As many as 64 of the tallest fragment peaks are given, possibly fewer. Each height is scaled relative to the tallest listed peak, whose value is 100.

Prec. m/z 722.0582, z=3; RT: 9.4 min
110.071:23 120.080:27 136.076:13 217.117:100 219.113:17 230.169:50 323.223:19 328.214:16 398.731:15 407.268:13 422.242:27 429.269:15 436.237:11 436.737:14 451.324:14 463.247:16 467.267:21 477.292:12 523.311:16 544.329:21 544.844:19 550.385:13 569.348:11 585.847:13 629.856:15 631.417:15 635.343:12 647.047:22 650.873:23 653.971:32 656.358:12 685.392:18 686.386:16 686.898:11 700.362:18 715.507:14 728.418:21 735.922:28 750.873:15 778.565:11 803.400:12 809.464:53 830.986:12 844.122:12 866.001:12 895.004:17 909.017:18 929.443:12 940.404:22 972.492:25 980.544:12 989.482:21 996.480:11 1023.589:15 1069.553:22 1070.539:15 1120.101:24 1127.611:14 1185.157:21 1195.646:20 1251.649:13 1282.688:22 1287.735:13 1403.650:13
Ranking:
1. (tmtpro)-YSTK(tmtpro)PDAVFAGAMPT (prob. 99%)
Modified residues: a TMTpro tag on the N-terminus and a TMTpro tag on K4
Theoretical neutral mass: 2163.1531 Da
Precursor error: -0.2 ppm
Matched intensity: 25%
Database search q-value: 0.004
Protein: Protein C-mannosyl-transferase DPY19L1 (DPY19L1, Q2PZI1)
Location: 544-558
Species: Homo sapiens
Peptide ends: one end was not made by the enzyme
Stretches of unproven order: Y1-T3, P5-D6, A10-A12, P14-T15
Peak identities:
m/z 217.117: y2
m/z 656.358: b3
m/z 544.844: b4++
m/z 650.873: b6++
m/z 686.386: b7++
m/z 735.922: b8++
m/z 809.464: b9++
m/z 909.017: b12++
m/z 120.080: imm. F
m/z 136.076: imm. Y

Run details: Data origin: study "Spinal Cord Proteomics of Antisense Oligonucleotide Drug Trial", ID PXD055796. The sample under study is from Homo sapiens. Recorded for this sample: run type: fraction series; material: spinal cord tissue; extract: high-pH reversed-phase peptide fraction; fraction: 06. The peptides result from digestion with trypsin. The fragmentation method was HCD, and the measurements were made on Orbitrap Astral.